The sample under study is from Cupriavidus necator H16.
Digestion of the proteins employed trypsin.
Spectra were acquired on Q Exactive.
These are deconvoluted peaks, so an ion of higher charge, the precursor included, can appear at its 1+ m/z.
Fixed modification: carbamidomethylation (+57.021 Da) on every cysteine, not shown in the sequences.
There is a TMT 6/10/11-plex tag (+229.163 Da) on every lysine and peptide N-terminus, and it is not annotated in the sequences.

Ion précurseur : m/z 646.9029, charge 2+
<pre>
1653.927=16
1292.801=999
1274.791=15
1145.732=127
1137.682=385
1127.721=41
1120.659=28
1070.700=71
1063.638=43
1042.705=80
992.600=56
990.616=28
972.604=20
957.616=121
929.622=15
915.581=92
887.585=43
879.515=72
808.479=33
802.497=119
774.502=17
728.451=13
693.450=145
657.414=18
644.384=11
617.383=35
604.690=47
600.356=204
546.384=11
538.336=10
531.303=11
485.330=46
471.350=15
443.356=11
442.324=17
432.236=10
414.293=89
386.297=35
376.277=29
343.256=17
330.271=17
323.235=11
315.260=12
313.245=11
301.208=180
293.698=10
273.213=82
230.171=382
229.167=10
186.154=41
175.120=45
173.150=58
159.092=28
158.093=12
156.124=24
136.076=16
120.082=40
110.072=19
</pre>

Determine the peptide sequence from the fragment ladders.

Neutral mass 1291.791 Da (precursor m/z 646.9029, 2+).

y series | from C-terminus | start H2O + H+ (19.018):
y(n) 693.450: +674.432 = a stretch that the mass alone does not identify
y(n) 808.479: +115.029 = D
y(n) 879.515: +71.036 = A
y(n) 992.600: +113.085 = L/I
Subtract the last y ion from the whole peptide (MH+): 300.20 = A with the terminal +229.16

Reading from the N-terminal end, the b series starts at a proton (1.007):
b1 301.208: +300.201 = A with the terminal +229.16
b2 414.293: +113.085 = L/I
b3 485.330: +71.037 = A
b4 600.356: +115.026 = D
b5 957.616: +357.260 = K(+229.16)
b6 1070.700: +113.084 = L/I
b7 1127.721: +57.021 = G
Remaining mass between the last b ion and MH+ - H2O: 147.07 = F

AIADKIGF is the matched peptide, and its calculated mass is 1291.791 Da. These steps cannot tell L from I.

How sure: 0.99
Labelled peaks: imm. F 120.08, cleaved tag 230.17, a1 273.21, b1 301.21, a2 386.30, b2 414.29, b3 485.33, b4 600.36, int. IADK 657.41, y4 693.45, y5 808.48, y6 879.52, a5 929.62, b5 957.62, y7 992.60, a6 1042.71, b6 1070.70, b7 1127.72, precursor 1292.80